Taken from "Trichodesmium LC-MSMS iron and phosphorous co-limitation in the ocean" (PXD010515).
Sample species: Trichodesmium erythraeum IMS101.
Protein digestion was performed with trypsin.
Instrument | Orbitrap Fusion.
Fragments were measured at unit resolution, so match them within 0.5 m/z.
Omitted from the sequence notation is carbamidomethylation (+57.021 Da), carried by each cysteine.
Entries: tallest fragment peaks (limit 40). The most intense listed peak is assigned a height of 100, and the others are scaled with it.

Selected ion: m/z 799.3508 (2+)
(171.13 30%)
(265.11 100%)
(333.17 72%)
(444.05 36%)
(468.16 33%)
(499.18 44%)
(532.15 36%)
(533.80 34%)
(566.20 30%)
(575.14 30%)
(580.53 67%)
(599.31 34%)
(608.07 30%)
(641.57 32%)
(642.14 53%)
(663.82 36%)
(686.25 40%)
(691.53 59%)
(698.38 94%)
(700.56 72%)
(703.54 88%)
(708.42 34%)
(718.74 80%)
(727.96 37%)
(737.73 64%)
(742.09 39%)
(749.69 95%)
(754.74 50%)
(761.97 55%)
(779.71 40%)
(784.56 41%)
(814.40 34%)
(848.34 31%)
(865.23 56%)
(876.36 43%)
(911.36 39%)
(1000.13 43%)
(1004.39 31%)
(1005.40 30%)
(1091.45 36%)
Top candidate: EYVDGSFNHTDWK
Certainty: 90%
Also possible: -
Molecular formula: C72H96N18O24
Precursor mass error: +1.6 ppm
Backbone bonds with an ion: 3 of 12
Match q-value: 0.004
Neutral mass: 1596.687 Da
Order not fixed by the main ion series: E1-D4, G5-N8, H9-D11, W12-K13
Annotation: 333.17 -> y2 +WK | 686.25 -> y5 +HTD | 1091.45 -> y9 | 265.11 -> a2